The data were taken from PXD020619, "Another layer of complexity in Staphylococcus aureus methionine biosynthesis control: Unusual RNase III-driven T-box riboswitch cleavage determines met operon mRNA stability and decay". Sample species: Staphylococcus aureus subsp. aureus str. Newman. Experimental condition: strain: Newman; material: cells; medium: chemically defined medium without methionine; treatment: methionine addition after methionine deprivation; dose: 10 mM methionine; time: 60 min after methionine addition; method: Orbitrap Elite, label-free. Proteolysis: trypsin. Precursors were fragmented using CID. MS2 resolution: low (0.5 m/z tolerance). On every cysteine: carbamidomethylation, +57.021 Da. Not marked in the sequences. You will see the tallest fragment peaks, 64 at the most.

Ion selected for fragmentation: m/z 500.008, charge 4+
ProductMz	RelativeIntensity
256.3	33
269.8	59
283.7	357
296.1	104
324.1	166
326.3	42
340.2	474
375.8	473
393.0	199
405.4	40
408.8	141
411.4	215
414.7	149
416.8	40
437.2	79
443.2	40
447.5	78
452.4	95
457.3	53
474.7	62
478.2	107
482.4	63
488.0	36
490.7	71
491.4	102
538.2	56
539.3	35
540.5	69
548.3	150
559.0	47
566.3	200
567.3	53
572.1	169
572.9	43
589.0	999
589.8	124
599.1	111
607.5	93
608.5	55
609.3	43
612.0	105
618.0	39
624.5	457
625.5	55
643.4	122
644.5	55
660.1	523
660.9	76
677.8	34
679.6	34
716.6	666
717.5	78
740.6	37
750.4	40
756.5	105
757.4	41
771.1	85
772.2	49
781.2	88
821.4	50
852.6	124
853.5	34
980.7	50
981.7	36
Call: unidentified
Measured neutral mass: 1996.003 Da